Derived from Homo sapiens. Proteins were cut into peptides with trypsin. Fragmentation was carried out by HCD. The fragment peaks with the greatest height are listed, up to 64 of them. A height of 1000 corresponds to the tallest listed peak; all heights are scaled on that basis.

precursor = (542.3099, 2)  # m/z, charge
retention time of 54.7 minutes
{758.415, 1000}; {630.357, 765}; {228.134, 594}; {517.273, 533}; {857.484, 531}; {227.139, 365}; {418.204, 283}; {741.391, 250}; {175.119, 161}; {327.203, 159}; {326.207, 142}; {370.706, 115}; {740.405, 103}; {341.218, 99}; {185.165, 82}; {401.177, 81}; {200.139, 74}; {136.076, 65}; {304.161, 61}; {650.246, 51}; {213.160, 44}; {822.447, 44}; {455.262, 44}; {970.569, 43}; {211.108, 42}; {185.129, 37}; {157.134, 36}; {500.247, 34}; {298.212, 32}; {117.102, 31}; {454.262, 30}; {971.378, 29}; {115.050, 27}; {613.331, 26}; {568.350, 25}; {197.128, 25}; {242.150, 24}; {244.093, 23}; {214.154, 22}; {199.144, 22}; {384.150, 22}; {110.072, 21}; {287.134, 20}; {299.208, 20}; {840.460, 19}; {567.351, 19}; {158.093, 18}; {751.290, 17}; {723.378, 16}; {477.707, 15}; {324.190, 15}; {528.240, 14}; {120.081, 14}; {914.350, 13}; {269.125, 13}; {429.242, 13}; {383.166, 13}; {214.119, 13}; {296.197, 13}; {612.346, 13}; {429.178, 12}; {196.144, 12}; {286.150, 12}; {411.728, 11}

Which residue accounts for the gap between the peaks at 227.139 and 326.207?
A residue mass of 99.068, that of valine (V), matches the observed gap of 99.068.

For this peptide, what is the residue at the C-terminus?
Arginine, R.

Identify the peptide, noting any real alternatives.
(+42.01)-AIVQLVNER, 99%

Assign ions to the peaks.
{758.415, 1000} y6; {630.357, 765} y5; {228.134, 594} int. VQ; {517.273, 533} y4; {857.484, 531} y7; {227.139, 365} b2; {418.204, 283} y3; {741.391, 250} y6-NH3; {175.119, 161} y1; {327.203, 159} int. LVN; {326.207, 142} b3; {370.706, 115} y6-H2O++; {740.405, 103} y6-H2O; {341.218, 99} int. IVQ; {185.165, 82} int. IV-CO; {401.177, 81} y3-NH3; {200.139, 74} int. VQ-CO; {136.076, 65} unassigned; {304.161, 61} y2; {650.246, 51} unassigned; {213.160, 44} int. IV; {822.447, 44} unassigned; {455.262, 44} int. QLVN; {970.569, 43} y8; {211.108, 42} unassigned; {185.129, 37} unassigned; {157.134, 36} unassigned; {500.247, 34} y4-NH3; {298.212, 32} a3; {117.102, 31} unassigned; {454.262, 30} b4; {971.378, 29} unassigned; {115.050, 27} unassigned; {613.331, 26} y5-NH3; {568.350, 25} unassigned; {197.128, 25} unassigned; {242.150, 24} int. QL; {244.093, 23} int. NE; {214.154, 22} int. QL-CO; {199.144, 22} a2; {384.150, 22} unassigned; {110.072, 21} unassigned; {287.134, 20} y2-NH3; {299.208, 20} unassigned; {840.460, 19} y7-NH3; {567.351, 19} b5; {158.093, 18} y1-NH3; {751.290, 17} unassigned; {723.378, 16} unassigned; {477.707, 15} unassigned; {324.190, 15} unassigned; {528.240, 14} unassigned; {120.081, 14} unassigned; {914.350, 13} unassigned; {269.125, 13} unassigned; {429.242, 13} y7++; {383.166, 13} unassigned; {214.119, 13} int. VN; {296.197, 13} unassigned; {612.346, 13} y5-H2O; {429.178, 12} unassigned; {196.144, 12} unassigned; {286.150, 12} y2-H2O; {411.728, 11} unassigned

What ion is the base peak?
The identity of the m/z 758.415 peak is y6: the last 6 residues (QLVNER), charge 1+.

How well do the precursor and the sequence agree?
Calculated m/z 542.3115 implies an error of -2.9 ppm.